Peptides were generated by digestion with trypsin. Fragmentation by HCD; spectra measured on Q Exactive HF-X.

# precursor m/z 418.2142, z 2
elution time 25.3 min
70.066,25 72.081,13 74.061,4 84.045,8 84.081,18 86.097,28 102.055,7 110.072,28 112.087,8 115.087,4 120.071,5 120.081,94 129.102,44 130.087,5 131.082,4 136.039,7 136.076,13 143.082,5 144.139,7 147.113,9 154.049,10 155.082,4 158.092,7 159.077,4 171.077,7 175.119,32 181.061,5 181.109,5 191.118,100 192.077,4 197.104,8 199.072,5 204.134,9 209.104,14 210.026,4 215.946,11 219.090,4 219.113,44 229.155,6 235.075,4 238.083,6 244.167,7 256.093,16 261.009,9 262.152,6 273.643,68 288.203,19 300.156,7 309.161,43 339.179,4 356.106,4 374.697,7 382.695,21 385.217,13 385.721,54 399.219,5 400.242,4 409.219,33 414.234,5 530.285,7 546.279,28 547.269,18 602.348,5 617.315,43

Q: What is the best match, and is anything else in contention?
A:
1. AFAHFRS [95%]

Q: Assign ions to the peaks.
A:
| m/z | ion |
|---|---|
| 110.072 | imm H |
| 112.087 | imm R-NH3 |
| 120.081 | imm F |
| 181.109 | int AH-CO |
| 191.118 | a2 |
| 209.104 | int AH |
| 219.113 | b2 |
| 262.152 | y2 |
| 273.643 | y4²⁺ |
| 300.156 | y5-H2O²⁺ |
| 309.161 | y5²⁺ |
| 382.695 | y6²⁺ |
| 409.219 | y3 |
| 546.279 | y4 |
| 617.315 | y5 |

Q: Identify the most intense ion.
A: m/z 191.118 is assigned as a2, that is, the first 2 residues (AF), charge 1+, minus CO.